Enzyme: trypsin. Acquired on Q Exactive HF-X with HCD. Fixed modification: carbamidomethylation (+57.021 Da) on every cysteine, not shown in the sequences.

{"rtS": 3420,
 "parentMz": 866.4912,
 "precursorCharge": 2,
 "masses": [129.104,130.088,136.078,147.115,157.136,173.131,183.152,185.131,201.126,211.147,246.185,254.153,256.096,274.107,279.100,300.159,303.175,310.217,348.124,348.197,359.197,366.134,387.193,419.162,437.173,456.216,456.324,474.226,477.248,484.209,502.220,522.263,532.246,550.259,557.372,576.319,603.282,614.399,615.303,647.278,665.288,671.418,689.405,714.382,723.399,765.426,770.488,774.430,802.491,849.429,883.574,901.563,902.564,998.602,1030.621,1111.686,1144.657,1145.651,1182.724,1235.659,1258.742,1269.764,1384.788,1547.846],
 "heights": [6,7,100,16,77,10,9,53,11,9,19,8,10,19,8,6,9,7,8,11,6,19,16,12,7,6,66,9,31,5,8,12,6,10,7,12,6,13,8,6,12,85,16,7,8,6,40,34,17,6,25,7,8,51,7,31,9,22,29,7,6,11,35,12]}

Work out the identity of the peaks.
y1 +K = 147.12, y2 +V = 246.19, y4 +PI = 456.32, y5 +T = 557.37, y6 +G = 614.40, y7 +G = 671.42, y8 +V = 770.49, y9 +L = 883.57, y10 +D = 998.60, y11 +L = 1111.69, y12 +A = 1182.72, y13 +S = 1269.76, y14 +N[Deamidated] = 1384.79, y15 +Y = 1547.85, y15++ = 774.43, b2 +AI = 185.13, b3 +Y = 348.20, b5 +N[Deamidated]S = 550.26, y1-H2O = 129.10, y1-NH3 = 130.09, y15-H2O++ = 765.43, b5-H2O = 532.25, b6-H2O = 603.28, a2 = 157.14, a5 = 522.26, internal-PI-CO = 183.15, internal-PI = 211.15, internal-N[Deamidated]SA-H2O = 256.10, internal-N[Deamidated]SA = 274.11, internal-YN[Deamidated] = 279.10, internal-ALD = 300.16, internal-PIV = 310.22, internal-YN[Deamidated]S-H2O = 348.12, internal-YN[Deamidated]S = 366.13, internal-N[Deamidated]SAL = 387.19, internal-YN[Deamidated]SA = 437.17, immonium Y = 136.08

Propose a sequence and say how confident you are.
AIYN[Deamidated]SALDLVGGTPIVK
Match probability: 99%

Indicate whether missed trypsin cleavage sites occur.
None present.